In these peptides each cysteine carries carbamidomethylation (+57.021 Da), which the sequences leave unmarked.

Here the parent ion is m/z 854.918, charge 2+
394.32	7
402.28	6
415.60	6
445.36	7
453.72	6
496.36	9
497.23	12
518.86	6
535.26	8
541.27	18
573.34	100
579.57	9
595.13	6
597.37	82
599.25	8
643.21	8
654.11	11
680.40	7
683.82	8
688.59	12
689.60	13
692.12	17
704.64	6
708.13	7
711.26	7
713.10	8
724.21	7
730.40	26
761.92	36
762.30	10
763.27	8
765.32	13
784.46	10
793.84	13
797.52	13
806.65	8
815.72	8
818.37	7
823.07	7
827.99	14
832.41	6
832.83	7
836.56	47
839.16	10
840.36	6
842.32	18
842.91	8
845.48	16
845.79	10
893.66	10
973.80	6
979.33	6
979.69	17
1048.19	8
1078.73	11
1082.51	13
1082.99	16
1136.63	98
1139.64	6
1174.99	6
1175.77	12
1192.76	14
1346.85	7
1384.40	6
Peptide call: ADGSSVNVYKDPITDK [very strong, 99%]
Modifications: none
Formula: C73H117N19O28
Intensity explained: 37%
Backbone bonds with an ion: 8 of 15
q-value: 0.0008
Protein's organism: Prymnesium parvum
Measured neutral mass: 1707.821 Da
Explained peaks: {"573.34": "y5", "1136.63": "b11", "761.92": "y14++", "730.40": "b8", "979.69": "y8", "1192.76": "y10", "1175.77": "y10-NH3", "688.59": "y6", "1078.73": "y9", "893.66": "b9", "1346.85": "b13"}

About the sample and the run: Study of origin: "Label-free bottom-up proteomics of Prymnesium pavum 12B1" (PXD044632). This sample is of Prymnesium parvum origin. Experimental condition: strain: 12B1; material: lyophilized cell pellet; extract: tryptic peptides (urea/SDS lysate). Proteolytic enzyme: trypsin. The fragmentation method was CID, and the measurements were made on Orbitrap Fusion. Fragment tolerance: 0.5 m/z.